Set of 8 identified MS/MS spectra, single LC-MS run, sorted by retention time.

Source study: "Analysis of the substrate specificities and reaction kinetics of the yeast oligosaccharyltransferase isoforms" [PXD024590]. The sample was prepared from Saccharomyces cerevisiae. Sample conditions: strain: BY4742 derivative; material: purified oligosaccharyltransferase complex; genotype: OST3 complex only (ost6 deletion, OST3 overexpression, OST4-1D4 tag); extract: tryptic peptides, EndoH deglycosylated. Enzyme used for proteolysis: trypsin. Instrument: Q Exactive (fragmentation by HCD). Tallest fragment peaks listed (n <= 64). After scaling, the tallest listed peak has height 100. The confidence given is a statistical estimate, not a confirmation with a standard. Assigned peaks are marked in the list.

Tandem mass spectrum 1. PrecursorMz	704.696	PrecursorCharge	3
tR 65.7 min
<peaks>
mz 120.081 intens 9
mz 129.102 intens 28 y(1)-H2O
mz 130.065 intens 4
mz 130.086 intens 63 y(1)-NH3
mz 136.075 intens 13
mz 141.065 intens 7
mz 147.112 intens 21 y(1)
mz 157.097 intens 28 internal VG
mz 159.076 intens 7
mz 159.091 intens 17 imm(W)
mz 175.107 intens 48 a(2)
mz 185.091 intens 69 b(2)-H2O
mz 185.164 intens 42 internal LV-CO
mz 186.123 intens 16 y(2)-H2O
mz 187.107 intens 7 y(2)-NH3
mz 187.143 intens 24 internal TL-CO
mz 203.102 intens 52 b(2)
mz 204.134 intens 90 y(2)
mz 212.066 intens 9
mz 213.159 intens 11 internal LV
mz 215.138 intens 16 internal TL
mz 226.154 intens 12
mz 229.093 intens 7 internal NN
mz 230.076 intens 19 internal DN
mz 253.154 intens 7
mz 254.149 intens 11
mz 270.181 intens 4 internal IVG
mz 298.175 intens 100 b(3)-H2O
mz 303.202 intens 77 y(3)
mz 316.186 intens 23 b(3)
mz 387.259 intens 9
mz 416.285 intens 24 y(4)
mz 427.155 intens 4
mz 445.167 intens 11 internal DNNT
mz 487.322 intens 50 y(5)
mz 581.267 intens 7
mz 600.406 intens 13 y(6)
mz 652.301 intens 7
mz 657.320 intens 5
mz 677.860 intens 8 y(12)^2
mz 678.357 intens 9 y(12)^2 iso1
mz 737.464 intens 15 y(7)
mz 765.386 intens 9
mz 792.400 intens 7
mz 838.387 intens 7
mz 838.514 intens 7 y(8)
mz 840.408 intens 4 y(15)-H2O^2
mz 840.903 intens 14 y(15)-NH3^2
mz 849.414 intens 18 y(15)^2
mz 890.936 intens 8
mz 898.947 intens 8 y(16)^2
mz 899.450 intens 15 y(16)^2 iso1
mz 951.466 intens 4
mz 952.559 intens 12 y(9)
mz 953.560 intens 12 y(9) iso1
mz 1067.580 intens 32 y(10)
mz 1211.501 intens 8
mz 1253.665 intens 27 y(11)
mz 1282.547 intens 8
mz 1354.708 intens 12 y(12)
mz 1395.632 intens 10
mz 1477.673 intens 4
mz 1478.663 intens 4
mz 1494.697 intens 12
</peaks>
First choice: TTLVDNNTWN(+0.98)NTHIAIVGK 90%; or TTLVDNNTWNN(+0.98)THIAIVGK 5%
The doubt is over which residue is modified.
Bonds covered: 15 of 18

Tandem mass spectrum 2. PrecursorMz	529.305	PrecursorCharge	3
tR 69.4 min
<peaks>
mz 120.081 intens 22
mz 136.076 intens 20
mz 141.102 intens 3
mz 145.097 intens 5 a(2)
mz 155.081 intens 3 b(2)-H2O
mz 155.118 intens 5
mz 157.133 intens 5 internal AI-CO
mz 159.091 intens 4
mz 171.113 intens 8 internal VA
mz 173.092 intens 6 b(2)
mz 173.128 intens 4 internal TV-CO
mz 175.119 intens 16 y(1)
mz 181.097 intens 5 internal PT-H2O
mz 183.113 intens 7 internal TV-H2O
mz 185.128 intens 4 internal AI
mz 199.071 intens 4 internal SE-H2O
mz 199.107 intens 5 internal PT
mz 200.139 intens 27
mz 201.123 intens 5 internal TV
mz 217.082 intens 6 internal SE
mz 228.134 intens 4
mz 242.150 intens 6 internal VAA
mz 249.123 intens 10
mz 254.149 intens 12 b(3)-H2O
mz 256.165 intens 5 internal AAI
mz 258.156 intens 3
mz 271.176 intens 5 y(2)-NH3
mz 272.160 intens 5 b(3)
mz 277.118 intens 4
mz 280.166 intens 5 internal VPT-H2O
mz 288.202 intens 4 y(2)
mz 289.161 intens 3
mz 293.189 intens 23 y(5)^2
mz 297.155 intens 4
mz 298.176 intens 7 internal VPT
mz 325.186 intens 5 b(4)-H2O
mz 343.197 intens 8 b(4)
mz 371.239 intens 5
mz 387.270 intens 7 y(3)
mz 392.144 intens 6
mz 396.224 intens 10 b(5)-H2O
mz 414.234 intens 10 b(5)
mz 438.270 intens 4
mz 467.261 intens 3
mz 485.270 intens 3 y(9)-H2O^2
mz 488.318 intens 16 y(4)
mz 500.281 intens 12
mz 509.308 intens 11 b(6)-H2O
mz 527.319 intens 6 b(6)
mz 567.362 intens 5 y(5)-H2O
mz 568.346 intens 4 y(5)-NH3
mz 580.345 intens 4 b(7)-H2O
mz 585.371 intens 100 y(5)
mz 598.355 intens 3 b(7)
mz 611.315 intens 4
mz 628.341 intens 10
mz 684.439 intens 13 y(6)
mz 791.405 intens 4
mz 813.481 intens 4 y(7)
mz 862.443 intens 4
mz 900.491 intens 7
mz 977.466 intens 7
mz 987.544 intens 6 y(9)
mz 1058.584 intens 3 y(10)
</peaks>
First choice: ATVAAIASSEVPTVIR selected as M+1 99%
Bonds covered: 13 of 15

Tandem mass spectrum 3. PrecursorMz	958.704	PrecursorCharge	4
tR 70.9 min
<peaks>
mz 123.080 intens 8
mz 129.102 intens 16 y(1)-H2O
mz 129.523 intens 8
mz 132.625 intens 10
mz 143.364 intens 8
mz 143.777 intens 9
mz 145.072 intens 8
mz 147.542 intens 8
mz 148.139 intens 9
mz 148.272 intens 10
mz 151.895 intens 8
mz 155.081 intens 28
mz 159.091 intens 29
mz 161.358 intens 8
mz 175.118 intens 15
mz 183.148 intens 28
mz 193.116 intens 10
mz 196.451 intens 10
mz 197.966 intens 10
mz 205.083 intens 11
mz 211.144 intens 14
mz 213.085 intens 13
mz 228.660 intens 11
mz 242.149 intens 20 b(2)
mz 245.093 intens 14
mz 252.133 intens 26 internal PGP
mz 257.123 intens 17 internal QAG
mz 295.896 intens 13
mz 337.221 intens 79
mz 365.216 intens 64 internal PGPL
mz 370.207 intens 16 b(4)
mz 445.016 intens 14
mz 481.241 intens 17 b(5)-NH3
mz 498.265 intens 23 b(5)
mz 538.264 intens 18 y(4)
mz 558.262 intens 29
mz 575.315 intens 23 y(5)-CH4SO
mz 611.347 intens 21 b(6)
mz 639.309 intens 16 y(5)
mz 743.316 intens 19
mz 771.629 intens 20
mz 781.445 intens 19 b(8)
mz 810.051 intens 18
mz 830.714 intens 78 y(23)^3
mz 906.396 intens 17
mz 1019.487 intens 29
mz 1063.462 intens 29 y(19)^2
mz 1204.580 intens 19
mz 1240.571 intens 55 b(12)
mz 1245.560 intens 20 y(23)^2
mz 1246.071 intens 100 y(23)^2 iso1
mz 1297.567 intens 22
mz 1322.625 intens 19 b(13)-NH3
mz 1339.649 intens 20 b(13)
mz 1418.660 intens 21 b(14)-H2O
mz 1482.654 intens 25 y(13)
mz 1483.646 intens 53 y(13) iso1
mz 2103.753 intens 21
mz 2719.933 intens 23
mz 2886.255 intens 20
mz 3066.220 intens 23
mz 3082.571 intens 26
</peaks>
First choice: IQAGQLGLDDNDVPGPLPDTDSKPSSQSQNDTPM(+15.99)FK selected as M+3 85%
Bonds covered: 11 of 35

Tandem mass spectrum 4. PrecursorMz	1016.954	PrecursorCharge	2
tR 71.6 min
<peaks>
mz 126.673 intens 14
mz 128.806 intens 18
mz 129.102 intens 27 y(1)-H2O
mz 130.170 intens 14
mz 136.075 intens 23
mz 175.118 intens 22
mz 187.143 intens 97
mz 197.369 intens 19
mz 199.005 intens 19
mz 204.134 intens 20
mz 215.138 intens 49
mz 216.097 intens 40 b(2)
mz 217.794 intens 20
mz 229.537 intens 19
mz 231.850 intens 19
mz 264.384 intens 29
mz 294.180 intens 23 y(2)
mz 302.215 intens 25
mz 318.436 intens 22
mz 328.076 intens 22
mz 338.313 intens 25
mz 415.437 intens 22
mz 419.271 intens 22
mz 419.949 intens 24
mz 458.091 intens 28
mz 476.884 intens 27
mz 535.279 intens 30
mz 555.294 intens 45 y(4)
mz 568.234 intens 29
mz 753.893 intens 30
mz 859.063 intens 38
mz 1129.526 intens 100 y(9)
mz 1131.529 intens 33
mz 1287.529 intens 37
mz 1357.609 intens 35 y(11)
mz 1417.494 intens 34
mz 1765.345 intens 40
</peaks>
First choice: NTETASANNPFSNEFNFK selected as M+1 85%
Bonds covered: 5 of 17

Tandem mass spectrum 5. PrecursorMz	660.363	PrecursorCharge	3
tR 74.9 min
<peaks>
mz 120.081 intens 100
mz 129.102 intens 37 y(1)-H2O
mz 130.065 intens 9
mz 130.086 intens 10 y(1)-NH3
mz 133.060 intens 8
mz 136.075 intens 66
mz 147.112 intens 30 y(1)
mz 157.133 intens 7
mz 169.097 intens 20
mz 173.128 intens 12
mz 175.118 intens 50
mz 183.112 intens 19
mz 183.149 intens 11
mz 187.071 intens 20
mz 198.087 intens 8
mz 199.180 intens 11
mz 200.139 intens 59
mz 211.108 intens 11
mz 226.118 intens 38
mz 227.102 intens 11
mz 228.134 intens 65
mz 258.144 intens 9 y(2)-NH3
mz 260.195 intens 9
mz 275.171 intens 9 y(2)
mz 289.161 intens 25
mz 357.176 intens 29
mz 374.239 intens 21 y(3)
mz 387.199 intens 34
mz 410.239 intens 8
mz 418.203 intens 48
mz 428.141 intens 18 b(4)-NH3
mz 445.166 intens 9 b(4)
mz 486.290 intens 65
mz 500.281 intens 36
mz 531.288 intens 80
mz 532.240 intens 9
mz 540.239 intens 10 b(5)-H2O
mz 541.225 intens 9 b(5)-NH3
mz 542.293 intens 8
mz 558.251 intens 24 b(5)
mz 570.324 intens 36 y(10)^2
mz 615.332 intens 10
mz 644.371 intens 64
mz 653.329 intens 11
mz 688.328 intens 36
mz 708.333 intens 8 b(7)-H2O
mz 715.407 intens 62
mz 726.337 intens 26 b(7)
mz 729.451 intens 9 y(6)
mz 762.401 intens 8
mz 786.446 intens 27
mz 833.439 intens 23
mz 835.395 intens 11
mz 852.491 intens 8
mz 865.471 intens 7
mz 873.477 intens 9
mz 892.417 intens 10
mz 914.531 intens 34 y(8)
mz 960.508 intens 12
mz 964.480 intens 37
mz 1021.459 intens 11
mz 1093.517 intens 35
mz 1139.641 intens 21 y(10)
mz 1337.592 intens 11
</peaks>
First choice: QNSDLPALPQNAELIVQK selected as M+1 90%
Bonds covered: 9 of 17

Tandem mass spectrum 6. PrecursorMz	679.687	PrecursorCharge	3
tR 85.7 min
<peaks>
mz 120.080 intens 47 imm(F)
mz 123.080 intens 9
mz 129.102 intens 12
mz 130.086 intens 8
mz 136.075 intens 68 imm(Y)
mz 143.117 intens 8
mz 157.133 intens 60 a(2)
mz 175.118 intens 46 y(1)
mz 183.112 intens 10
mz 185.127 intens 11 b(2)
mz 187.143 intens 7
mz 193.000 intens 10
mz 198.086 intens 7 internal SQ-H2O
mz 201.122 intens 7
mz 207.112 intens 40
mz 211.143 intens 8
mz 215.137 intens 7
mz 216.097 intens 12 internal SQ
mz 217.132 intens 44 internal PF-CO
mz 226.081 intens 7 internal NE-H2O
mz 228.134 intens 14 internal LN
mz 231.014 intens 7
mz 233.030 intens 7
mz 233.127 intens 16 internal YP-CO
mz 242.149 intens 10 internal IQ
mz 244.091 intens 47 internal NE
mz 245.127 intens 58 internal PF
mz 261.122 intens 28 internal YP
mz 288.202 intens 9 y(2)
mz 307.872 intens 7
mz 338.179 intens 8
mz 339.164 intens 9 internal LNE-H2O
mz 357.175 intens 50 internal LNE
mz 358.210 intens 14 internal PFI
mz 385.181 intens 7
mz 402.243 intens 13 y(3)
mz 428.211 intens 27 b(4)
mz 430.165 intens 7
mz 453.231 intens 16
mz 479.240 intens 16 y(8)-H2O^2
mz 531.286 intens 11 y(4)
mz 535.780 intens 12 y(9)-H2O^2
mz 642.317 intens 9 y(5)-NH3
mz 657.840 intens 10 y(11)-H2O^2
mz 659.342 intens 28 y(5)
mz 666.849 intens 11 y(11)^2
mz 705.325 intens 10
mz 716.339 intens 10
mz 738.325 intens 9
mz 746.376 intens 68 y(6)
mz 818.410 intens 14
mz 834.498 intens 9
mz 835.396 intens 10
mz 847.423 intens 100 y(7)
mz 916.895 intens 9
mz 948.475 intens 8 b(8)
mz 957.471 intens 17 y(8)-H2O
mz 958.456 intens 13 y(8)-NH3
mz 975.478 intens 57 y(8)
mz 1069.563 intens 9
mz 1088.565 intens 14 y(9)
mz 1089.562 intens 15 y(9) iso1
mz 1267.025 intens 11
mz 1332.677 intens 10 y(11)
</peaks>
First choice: ALNELYPFIQTSQENLR selected as M+1 99%
Bonds covered: 12 of 16

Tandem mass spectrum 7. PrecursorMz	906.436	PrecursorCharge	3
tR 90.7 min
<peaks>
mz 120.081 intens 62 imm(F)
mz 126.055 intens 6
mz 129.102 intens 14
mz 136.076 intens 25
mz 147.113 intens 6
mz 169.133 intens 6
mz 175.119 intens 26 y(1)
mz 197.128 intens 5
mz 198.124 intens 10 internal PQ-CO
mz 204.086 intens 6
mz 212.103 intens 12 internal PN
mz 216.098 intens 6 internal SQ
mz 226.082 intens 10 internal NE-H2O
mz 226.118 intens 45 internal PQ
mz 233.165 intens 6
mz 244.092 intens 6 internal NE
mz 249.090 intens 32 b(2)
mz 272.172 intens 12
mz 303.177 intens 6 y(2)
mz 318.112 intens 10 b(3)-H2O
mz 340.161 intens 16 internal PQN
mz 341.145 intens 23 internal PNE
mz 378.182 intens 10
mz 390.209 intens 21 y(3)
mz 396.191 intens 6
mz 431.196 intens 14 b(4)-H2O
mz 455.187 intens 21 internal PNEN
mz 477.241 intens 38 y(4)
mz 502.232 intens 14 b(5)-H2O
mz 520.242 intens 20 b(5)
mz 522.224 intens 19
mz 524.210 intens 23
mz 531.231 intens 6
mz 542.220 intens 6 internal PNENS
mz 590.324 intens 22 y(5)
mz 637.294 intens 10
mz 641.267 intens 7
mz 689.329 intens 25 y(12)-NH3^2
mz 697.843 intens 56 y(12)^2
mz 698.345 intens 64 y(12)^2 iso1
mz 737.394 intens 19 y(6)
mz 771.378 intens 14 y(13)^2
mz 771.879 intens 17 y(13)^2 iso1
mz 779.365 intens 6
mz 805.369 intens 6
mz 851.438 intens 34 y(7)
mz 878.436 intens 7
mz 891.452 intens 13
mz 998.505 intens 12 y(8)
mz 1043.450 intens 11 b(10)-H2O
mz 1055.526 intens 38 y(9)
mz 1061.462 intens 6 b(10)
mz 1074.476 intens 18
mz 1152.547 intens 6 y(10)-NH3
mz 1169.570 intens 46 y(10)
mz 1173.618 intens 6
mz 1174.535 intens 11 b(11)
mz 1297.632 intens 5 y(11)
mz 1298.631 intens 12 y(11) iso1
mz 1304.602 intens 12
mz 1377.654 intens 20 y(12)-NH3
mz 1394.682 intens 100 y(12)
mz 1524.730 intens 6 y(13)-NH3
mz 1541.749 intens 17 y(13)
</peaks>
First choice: M(+15.99)TSLAPNENSIFPQNGFNFLSSQR selected as M+2 99%
Bonds covered: 16 of 23

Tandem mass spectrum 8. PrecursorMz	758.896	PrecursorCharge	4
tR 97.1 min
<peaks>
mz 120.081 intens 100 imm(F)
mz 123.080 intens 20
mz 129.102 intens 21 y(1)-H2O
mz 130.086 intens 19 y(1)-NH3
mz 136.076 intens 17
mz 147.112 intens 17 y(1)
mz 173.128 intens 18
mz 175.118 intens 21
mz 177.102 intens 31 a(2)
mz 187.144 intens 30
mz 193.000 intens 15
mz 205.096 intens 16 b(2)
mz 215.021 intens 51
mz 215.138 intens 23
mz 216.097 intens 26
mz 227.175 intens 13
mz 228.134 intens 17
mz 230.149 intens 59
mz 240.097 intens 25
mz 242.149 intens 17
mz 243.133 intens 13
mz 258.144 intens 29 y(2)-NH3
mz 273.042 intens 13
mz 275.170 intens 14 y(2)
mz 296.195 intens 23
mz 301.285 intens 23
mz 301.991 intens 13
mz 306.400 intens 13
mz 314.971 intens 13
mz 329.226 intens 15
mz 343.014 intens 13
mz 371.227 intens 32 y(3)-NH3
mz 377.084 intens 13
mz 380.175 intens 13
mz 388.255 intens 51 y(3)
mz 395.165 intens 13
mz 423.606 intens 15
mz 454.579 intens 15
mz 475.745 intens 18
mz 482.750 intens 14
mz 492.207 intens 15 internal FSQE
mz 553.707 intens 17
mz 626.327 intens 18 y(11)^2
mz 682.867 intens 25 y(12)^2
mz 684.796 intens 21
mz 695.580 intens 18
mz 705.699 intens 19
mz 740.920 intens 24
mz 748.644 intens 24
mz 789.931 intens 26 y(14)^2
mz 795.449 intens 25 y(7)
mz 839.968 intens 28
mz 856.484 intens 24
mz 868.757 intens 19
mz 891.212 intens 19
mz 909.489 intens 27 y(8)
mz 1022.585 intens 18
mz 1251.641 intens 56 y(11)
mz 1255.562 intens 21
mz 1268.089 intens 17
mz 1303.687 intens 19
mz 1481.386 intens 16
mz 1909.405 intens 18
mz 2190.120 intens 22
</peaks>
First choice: GFSQEFTSIEQVVTLINDLNGNHVIQK selected as M+2 90%
Bonds covered: 9 of 26